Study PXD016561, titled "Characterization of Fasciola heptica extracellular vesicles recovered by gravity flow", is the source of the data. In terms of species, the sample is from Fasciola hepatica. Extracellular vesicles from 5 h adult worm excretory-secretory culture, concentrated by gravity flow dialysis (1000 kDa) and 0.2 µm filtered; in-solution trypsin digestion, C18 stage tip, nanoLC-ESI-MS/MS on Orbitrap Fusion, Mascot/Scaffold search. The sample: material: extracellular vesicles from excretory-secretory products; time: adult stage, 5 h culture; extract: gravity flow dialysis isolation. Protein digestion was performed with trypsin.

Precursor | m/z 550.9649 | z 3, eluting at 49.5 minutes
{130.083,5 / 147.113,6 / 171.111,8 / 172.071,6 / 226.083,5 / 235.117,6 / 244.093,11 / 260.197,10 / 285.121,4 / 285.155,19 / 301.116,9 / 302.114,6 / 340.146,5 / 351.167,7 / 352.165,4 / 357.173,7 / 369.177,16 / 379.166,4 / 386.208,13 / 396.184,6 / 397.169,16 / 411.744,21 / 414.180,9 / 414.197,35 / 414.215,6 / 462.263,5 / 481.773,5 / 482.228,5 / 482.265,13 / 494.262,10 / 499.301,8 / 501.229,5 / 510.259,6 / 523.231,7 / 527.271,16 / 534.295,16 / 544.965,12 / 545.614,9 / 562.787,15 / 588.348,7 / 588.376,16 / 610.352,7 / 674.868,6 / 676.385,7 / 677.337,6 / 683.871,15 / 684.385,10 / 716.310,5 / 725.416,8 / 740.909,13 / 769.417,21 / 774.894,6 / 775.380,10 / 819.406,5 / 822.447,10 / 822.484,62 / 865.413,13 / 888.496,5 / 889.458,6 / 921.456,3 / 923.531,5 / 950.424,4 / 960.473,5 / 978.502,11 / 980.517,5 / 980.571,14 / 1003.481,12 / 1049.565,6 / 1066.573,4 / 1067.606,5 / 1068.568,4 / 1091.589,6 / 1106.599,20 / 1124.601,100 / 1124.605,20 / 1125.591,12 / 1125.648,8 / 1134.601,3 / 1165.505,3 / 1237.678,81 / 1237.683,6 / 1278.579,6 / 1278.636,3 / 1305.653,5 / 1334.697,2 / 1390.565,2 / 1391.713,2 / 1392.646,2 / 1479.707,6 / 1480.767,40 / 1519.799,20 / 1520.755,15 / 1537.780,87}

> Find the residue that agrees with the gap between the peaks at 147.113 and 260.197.
The match is leucine or isoleucine (L/I): gap 113.084, residue mass 113.084.

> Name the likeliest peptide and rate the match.
IGNELGSGTPHGSALIK [0.99]

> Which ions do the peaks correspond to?
y1	147.113
y2	260.197
y6	588.376
y8	822.484
y8++	411.744
y9	923.531
y9++	462.263
y10	980.571
y11	1067.606
y11++	534.295
y12	1124.605
y13	1237.683
y14++	683.871
y15	1480.767
y15+++	494.262
y16	1537.780
y16++	769.417
b2	171.111
b3	285.155
b4	414.197
b15	1391.713
y10-H2O++	481.773
y10-NH3++	482.265
y11-H2O	1049.565
y12-H2O	1106.599
y13-H2O++	610.352
y14-H2O++	674.868
y16-H2O	1519.799
y16-NH3	1520.755
b4-H2O	396.184
b4-NH3	397.169
b5-NH3	510.259
prec-H2O+++	544.965
internal GN	172.071
internal NE-H2O	226.083
internal PH	235.117
internal NE	244.093
internal GNE	301.116